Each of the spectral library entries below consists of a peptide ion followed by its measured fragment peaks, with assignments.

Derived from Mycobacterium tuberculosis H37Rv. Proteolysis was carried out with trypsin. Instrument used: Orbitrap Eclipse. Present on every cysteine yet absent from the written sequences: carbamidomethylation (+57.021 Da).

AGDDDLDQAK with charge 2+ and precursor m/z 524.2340
110.072 / 0.04,
127.086 / 0.05,
129.066 / 0.15 = b2,
129.102 / 0.24 = y1-H2O,
138.467 / 0.05,
145.061 / 0.07,
147.113 / 0.05 = y1,
151.732 / 0.05,
157.060 / 0.08,
173.057 / 0.05,
175.119 / 0.22,
181.653 / 0.08,
181.668 / 0.10,
203.065 / 0.07,
212.104 / 0.13,
218.150 / 0.08 = y2,
230.114 / 0.10,
240.097 / 0.14,
240.844 / 0.06,
241.081 / 0.14,
244.092 / 0.14 = b3,
258.108 / 0.07,
289.163 / 0.13,
299.932 / 0.21,
312.920 / 0.11,
314.917 / 0.15,
315.928 / 0.09,
332.033 / 0.07,
346.087 / 0.09,
346.890 / 0.14,
368.193 / 0.10,
369.178 / 0.26,
378.047 / 0.08,
395.874 / 0.07,
397.177 / 0.09,
418.206 / 0.32,
461.237 / 0.21 = y4,
478.263 / 0.09,
483.722 / 0.15,
486.254 / 0.08,
492.226 / 0.11,
506.266 / 0.34,
514.747 / 1.00,
533.232 / 0.37,
534.236 / 0.39,
574.320 / 0.23 = y5,
605.325 / 0.11,
611.272 / 0.08,
615.704 / 0.08,
630.323 / 0.17,
632.300 / 0.42,
633.304 / 0.70,
655.264 / 0.13,
688.319 / 0.08,
689.348 / 0.23 = y6,
788.391 / 0.21,
789.395 / 0.58,
804.384 / 0.28 = y7,
918.433 / 0.12,
919.411 / 0.22 = y8,
976.425 / 0.22 = y9
Estimated probability: 99%

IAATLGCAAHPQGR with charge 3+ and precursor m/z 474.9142
115.087 / 0.04,
120.081 / 0.06,
129.102 / 0.05,
136.076 / 0.07,
141.066 / 0.10,
157.134 / 0.08 = a2,
158.092 / 0.08 = y1-NH3,
159.076 / 0.12,
169.061 / 0.11,
175.119 / 0.31 = y1,
177.102 / 0.03,
181.658 / 0.05,
185.129 / 0.06 = b2,
186.088 / 0.15,
187.072 / 0.05,
187.144 / 0.07,
197.128 / 0.04,
201.124 / 0.06,
215.139 / 0.05,
223.109 / 0.06,
226.119 / 0.06 = internal AAT-H2O,
228.100 / 0.03,
232.142 / 0.03 = y2,
238.082 / 0.03,
244.093 / 0.06,
244.130 / 0.03 = internal AAT,
255.109 / 0.12,
257.162 / 0.20,
273.119 / 0.06,
282.181 / 0.03,
330.192 / 0.26,
339.199 / 0.04 = b4-H2O,
344.192 / 0.09,
358.189 / 0.08,
373.150 / 0.04,
390.180 / 0.04,
391.162 / 0.09,
444.258 / 0.29,
449.211 / 0.03,
456.293 / 0.11,
457.260 / 0.32 = y4,
458.277 / 0.06,
477.222 / 0.06 = y9^2,
496.289 / 0.06,
505.240 / 0.03,
513.229 / 0.04,
513.316 / 1.00,
533.769 / 0.06 = y10^2,
559.285 / 0.11,
584.287 / 0.05 = y11^2,
594.314 / 0.07 = y5,
595.308 / 0.04,
618.324 / 0.06,
620.312 / 0.03,
655.331 / 0.03 = y13^2,
665.351 / 0.04 = y6,
667.292 / 0.04,
676.379 / 0.15,
706.356 / 0.05,
736.384 / 0.06 = y7,
763.404 / 0.47,
896.415 / 0.03 = y8,
953.437 / 0.09 = y9,
1066.510 / 0.03 = y10
Estimated probability: 99%